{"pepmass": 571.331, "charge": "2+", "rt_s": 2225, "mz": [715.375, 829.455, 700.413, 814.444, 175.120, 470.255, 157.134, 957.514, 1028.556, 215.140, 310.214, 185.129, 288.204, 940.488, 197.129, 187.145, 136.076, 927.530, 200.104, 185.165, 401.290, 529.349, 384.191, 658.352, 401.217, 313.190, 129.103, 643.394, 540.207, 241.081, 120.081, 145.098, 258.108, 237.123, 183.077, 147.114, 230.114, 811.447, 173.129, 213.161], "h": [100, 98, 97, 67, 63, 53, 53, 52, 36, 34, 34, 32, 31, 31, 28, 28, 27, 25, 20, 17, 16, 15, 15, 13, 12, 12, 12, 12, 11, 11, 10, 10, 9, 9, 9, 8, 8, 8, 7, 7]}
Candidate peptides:
1. ITIVGGSIPER (99%)
Modifications: none
Molecular formula: C50H88N14O16
Share of listed intensity explained: 37%
Bond coverage: 6 of 10
Fragment matches: 175.120 is y1, 187.145 is a2, 197.129 is b2-H2O, 215.140 is b2, 310.214 is b3-H2O, 384.191 is y3-NH3, 401.217 is y3, 658.352 is y6, 715.375 is y7, 814.444 is y8, 927.530 is y9

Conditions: Protease for the digest: trypsin. Fragmentation | HCD.